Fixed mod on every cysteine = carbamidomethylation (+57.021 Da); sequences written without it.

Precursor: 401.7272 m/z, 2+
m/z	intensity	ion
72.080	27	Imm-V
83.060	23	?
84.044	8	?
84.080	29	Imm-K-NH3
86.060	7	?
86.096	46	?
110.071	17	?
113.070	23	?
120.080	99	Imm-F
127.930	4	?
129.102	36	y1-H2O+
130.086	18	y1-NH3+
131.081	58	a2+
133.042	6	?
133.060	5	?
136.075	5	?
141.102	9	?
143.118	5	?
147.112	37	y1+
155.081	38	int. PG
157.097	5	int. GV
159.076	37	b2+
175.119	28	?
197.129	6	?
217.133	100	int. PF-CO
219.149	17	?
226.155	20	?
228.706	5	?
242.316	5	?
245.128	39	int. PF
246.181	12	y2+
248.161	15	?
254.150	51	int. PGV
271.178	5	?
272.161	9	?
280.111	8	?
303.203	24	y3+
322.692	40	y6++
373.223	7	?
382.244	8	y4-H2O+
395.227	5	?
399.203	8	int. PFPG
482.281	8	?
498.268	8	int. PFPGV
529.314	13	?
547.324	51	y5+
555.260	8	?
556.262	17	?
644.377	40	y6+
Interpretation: ASPFPGVK
Match probability: 99%
Runners-up: none found
Chemical formula: C38H59N9O10; Calculated mass: 801.4385 Da; Mass error: +1.7 ppm; Matched intensity: 70%; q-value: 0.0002; Protein match: AP2 domain transcription factor AP2VIII-7 (AP2VIII7, S8F0Y8); Precursor neutral mass: 801.440 Da; Order not shown by the fragments: A1-S2, F4-P5

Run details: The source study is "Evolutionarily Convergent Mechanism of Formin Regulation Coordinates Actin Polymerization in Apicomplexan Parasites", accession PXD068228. The origin of the sample is Toxoplasma gondii ME49. Experimental condition: strain: ME49; extract: in-gel tryptic digest. Proteins were proteolysed with trypsin. Mass spectrometer: Orbitrap Eclipse.